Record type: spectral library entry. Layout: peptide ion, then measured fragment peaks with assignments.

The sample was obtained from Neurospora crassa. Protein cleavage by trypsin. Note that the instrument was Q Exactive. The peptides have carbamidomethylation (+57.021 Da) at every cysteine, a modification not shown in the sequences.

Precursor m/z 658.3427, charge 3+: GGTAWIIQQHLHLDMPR
101.071  243 [imm Q]
110.071  750 [imm H]
120.081  999
129.102  430
130.065  120
130.086  174
136.076  264
147.113  168
159.091  583 [imm W]
170.092  216
173.128  852
175.119  427 [y(1)+]
185.128  177
187.087  150
191.118  346
198.087  747 [b(3)-H2O+]
199.108  150
199.181  271 [internal-II-CO]
201.087  131
201.123  577
215.139  151
216.097  512 [b(3)+]
219.112  447
223.155  343 [internal-HL-CO]
227.104  155
227.175  179 [internal-II]
241.130  353
242.151  191 [internal-IQ]
246.157  158
249.098  125
251.150  292 [internal-HL]
255.146  250 [y(2)-NH3+]
258.124  258 [internal-AW]
269.124  456 [b(4)-H2O+]
272.174  627 [y(2)+]
287.134  144 [b(4)+]
300.172  172 [internal-WI]
314.170  121
322.186  127
348.156  350
355.160  276
403.211  858 [y(3)+]
416.255  153
440.250  135
461.237  125
468.245  199
503.281  126
518.235  219 [y(4)+]
565.284  153 [y(9)-NH3++]
628.819  151 [y(10)-H2O++]
629.313  259 [y(10)-NH3++]
631.320  319 [y(5)+]
694.363  328 [y(11)++]
699.454  220
743.391  749
750.904  182 [y(12)++]
768.382  666 [y(6)+]
814.479  320
856.476  190
881.462  408 [y(7)+]
1000.582  292
1018.525  365 [y(8)+]
1113.664  253
1146.580  205 [y(9)+]
Conf.: high, 99%

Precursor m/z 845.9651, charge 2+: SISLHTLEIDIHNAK
110.072  999 [imm H]
120.080  49
129.102  140 [y(1)-H2O+]
130.087  48 [y(1)-NH3+]
136.076  82
147.113  114 [y(1)+]
173.128  375 [a(2)+]
175.119  70
183.150  38
185.165  67
201.123  270 [b(2)+]
211.144  41
213.159  39
215.139  73 [internal-TL]
218.151  60 [y(2)+]
223.155  48 [internal-LH-CO]
239.114  133 [internal-HT]
243.133  43 [internal-LE]
251.150  189 [internal-LH]
252.109  162 [internal-HN]
270.145  262 [b(3)-H2O+]
288.156  249 [b(3)+]
315.167  107 [y(3)-NH3+]
320.170  51 [internal-SLH-H2O]
323.145  45 [internal-HNA]
332.193  306 [y(3)+]
338.181  98 [internal-SLH]
365.192  62 [internal-IHN]
383.231  61 [b(4)-H2O+]
436.230  42 [internal-IHNA]
439.231  42 [internal-SLHT]
452.227  83 [y(4)-NH3+]
469.252  252 [y(4)+]
471.245  50 [internal-LEID]
481.244  50 [internal-HTLE]
510.304  155 [a(5)+]
528.267  42
538.299  124 [b(5)+]
565.315  43 [y(5)-NH3+]
582.336  211 [y(5)+]
594.319  50
621.336  83 [b(6)-H2O+]
636.838  91 [y(11)-H2O++]
639.348  117 [b(6)+]
645.844  56 [y(11)++]
691.343  59
697.361  87 [y(6)+]
709.353  86
734.419  49 [b(7)-H2O+]
804.432  41
810.450  64 [y(7)+]
822.437  85
864.466  42
881.472  85 [b(8)+]
909.469  38
936.482  40
939.487  67 [y(8)+]
1007.512  41
1052.573  113 [y(9)+]
1091.574  54 [b(10)-H2O+]
1109.583  144 [b(10)+]
1153.620  152 [y(10)+]
1222.665  49 [b(11)+]
1290.681  62 [y(11)+]
Conf.: fairly high, 90%

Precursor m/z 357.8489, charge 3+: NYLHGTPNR
101.071  62
102.055  52
107.049  173
110.072  999 [imm H]
112.087  63 [imm R-NH3]
115.087  88
116.071  45
119.049  48
129.102  778
130.086  153
136.075  323 [imm Y]
143.118  52
146.058  55
147.044  64
147.113  390
157.133  52
158.093  85 [y(1)-NH3+]
166.062  58
171.149  49
173.128  63
175.119  734 [y(1)+]
183.149  298
185.165  88
187.144  221
193.611  173 [y(3)++]
195.088  81 [internal-HG]
211.144  51
212.103  46 [internal-PN]
216.066  189
223.156  72 [internal-LH-CO]
233.093  51
234.123  83
240.133  68
244.165  61
250.119  77 [a(2)+]
251.151  279 [internal-LH]
268.140  86
272.136  57 [y(2)-NH3+]
272.170  67
287.139  69
289.163  293 [y(2)+]
300.677  73
302.647  71
312.178  45
319.162  47
329.151  56
332.170  62 [y(6)-H2O++]
341.175  390 [y(6)++]
352.158  50
369.187  144 [y(3)-NH3+]
380.197  61
381.225  43
386.214  556 [y(3)+]
400.267  58
487.260  49 [y(4)+]
500.255  54
501.277  60
526.270  144 [y(5)-H2O+]
529.307  138
544.284  449 [y(5)+]
555.334  49
600.338  224
681.341  61 [y(6)+]
840.613  43
Conf.: high, 99%

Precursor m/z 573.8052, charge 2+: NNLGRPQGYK
101.071  36 [imm Q]
110.072  498
112.087  31 [imm R-NH3]
115.086  49
116.071  37
129.102  999 [y(1)-H2O+]
130.087  256 [y(1)-NH3+]
136.062  35
136.076  246 [imm Y]
139.087  37
147.113  306 [y(1)+]
155.081  43
158.092  31
167.045  47
171.113  39
171.149  35
175.119  243
184.072  160
185.092  45
186.123  49
195.040  35
200.139  50
201.098  50 [a(2)+]
204.134  101
212.067  115 [b(2)-NH3+]
216.134  88
223.156  144
225.098  46
226.118  116
229.093  233 [b(2)+]
234.144  116
239.113  45
242.151  55
251.150  108
252.134  97
274.187  41
278.125  31
295.175  86
303.176  31
310.176  35 [y(2)+]
315.164  39
323.172  99
333.177  45
342.177  123 [b(3)+]
367.197  44 [y(3)+]
418.212  34
521.769  32
522.274  34
555.298  39 [b(5)+]
565.289  48 [parent-NH3++]
592.310  86 [y(5)+]
614.339  36
615.339  51
780.397  38
788.399  53 [y(7)-NH3+]
804.405  35
805.430  291 [y(7)+]
837.430  36 [b(8)+]
872.370  34
918.506  154 [y(8)+]
955.476  32
972.484  108
1000.488  37 [b(9)+]
1043.527  36
Conf.: high, 99%